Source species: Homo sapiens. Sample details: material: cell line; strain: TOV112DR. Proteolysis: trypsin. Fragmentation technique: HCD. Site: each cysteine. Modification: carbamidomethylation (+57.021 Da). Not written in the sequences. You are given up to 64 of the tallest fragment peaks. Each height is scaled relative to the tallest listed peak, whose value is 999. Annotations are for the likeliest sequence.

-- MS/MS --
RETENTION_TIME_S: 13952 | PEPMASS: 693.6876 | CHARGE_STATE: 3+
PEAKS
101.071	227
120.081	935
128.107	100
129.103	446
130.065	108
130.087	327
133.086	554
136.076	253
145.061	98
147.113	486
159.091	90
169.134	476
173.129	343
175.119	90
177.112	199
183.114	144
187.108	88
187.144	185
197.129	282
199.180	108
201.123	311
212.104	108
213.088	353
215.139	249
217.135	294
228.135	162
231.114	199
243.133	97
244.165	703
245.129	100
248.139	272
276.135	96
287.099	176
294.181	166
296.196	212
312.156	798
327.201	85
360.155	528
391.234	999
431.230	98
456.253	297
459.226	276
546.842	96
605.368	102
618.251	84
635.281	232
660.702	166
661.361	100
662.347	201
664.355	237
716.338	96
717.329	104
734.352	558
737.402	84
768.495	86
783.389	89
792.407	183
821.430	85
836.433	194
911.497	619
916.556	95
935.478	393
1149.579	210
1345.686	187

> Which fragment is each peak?
147.113 (y1), 294.181 (y2), 391.234 (y3), 605.368 (y5), 821.430 (y7), 935.478 (y8), 1149.579 (y10), 1345.686 (y12), 276.135 (b2), 635.281 (b5), 734.352 (b6), 129.103 (y1-H2O), 130.087 (y1-NH3), 664.355 (y12-H2O++), 618.251 (b5-NH3), 716.338 (b6-H2O), 717.329 (b6-NH3), 101.071 (a1), 248.139 (a2), 296.196 (internal-VPV), 312.156 (internal-PVD), 360.155 (internal-FPD), 459.226 (internal-PDFV), 120.081 (F immonium)

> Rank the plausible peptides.
QFPDFVPVDVNTDTIPFK
Confidence: confident, 99%